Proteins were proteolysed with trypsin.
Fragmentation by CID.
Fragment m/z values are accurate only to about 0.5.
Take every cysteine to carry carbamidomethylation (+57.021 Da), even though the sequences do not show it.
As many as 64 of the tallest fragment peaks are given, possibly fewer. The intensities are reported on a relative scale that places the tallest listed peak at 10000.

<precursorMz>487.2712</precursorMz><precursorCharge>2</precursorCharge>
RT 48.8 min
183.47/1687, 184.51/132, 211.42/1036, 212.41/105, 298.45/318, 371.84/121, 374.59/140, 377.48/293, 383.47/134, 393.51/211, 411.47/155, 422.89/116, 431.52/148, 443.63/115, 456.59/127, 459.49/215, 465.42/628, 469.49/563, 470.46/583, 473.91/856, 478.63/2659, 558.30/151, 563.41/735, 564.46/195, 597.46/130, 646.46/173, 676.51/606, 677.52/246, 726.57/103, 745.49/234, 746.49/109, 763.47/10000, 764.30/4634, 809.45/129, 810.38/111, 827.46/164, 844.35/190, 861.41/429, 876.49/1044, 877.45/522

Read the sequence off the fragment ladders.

At charge 2+, a precursor m/z of 487.2712 gives a neutral mass of 972.528 Da.

y series (read from the C-terminus; start 19.018, water plus a proton):
y(n) 377.48: +358.46 = a gap, not read here
y(n) 563.41: +185.93 = W
y(n) 676.51: +113.10 = L/I
y(n) 763.47: +86.96 = S
y(n) 876.49: +113.02 = L/I
Delta (MH+ - last y): 97.05 = P

b series, N-terminal end first, starting from the mass of a proton (1.007):
b2 211.42: +210.41 = a gap consistent with L/I + P
b3 298.45: +87.03 = S

So far the sequence reads PLSLW[358.46 Da], with masses in place of the unread parts. L stands for leucine or isoleucine, which have the same mass.

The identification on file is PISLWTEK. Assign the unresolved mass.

358.46 = TEK (calculated 358.185)
Peptide mass: 972.528 Da (calculated).

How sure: 0.99
Explained peaks: 183.47 a2+, 211.42 b2+, 298.45 b3+, 377.48 y3+, 393.51 b4-H2O+, 478.63 prec-H2O++, 563.41 y4+, 564.46 y4+ isotope, 676.51 y5+, 677.52 y5+ isotope, 745.49 y6-H2O+, 763.47 y6+, 764.30 y6+ isotope, 876.49 y7+, 877.45 y7+ isotope